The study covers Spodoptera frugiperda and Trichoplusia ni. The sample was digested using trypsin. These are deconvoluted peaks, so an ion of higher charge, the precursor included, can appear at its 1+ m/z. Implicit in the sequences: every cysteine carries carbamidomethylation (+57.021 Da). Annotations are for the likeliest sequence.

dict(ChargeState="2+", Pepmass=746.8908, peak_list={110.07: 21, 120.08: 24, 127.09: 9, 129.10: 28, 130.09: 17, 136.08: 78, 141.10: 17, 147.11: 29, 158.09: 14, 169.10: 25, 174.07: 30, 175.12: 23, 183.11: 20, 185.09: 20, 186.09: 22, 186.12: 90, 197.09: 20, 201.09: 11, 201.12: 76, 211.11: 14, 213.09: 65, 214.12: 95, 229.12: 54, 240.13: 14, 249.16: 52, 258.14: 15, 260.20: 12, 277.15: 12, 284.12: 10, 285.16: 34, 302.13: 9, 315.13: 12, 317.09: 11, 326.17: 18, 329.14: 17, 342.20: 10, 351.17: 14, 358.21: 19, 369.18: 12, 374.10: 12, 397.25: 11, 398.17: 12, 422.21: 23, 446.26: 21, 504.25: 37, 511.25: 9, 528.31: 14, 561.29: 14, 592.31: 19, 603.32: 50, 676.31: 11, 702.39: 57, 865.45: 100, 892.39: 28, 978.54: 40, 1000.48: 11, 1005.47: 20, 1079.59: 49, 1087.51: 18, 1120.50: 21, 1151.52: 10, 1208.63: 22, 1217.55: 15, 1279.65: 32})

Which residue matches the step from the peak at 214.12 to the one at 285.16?
The spacing of 71.04 matches alanine (A), whose residue mass is 71.04.

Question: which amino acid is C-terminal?
R (arginine).

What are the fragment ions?
y1 175.12
y5 504.25
y6 603.32
y7 702.39
y8 865.45
y9 978.54
y10 1079.59
y11 1208.63
b2 214.12
b3 285.16
y1-NH3 158.09
b2-NH3 197.09
a2 186.12
internal NA 186.09
internal AE 201.09
internal LY-CO 249.16
internal LY 277.15
internal AET-H2O 284.12
internal AET 302.13
internal NAE 315.13
imm(Y) 136.08

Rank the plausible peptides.
VNAETLYVVSNAGR - very strong

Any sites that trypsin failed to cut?
No, none.

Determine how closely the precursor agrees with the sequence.
With a calculated m/z of 746.8914, the error comes to -0.7 ppm.